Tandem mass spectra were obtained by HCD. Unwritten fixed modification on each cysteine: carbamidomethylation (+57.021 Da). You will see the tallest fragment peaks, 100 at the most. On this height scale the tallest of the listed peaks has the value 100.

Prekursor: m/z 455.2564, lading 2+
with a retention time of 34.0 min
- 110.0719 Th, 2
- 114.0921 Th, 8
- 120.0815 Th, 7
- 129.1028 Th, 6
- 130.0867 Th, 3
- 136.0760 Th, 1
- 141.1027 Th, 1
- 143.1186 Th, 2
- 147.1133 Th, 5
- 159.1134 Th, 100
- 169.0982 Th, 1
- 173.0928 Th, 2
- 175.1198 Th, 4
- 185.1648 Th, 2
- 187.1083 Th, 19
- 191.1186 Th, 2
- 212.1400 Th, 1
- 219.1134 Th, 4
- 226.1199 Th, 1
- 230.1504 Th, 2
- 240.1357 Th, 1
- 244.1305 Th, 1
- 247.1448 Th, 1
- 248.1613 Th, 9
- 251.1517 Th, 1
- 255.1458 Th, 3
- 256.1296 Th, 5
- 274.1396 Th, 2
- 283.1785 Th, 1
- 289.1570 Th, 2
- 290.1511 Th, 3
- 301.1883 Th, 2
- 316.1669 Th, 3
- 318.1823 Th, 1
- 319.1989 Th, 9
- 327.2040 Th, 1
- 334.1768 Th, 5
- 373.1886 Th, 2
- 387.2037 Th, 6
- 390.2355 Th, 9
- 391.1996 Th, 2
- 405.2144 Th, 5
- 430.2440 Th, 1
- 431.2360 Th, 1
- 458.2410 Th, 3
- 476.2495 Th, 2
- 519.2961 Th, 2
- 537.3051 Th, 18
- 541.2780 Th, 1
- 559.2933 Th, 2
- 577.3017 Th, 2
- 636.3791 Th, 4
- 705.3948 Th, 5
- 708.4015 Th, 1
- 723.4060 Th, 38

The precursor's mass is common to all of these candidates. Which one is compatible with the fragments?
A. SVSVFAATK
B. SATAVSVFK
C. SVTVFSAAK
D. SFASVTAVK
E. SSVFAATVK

A, that is, SVSVFAATK. Matching the b and y ions to the spectrum gives 9 for A, 1 for B, 3 for C, 1 for D and 3 for E.

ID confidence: 99%
Fragment ions:
120.0815  imm(F)
129.1028  y1-H2O
130.0867  y1-NH3
147.1133  y1
159.1134  a2
169.0982  b2-H2O
173.0928  internal-AT
187.1083  b2
191.1186  internal-FA-CO
219.1134  internal-FA
226.1199  internal-AAT-H2O
230.1504  y2-H2O
244.1305  internal-AAT
247.1448  internal-VF
248.1613  y2
256.1296  b3-H2O
274.1396  b3
290.1511  internal-FAA
301.1883  y3-H2O
316.1669  internal-SVF-H2O
318.1823  internal-VFA
319.1989  y3
334.1768  internal-SVF
390.2355  y4
391.1996  internal-FAAT
405.2144  internal-SVFA
519.2961  y5-H2O
537.3051  y5
636.3791  y6
705.3948  y7-H2O
723.4060  y7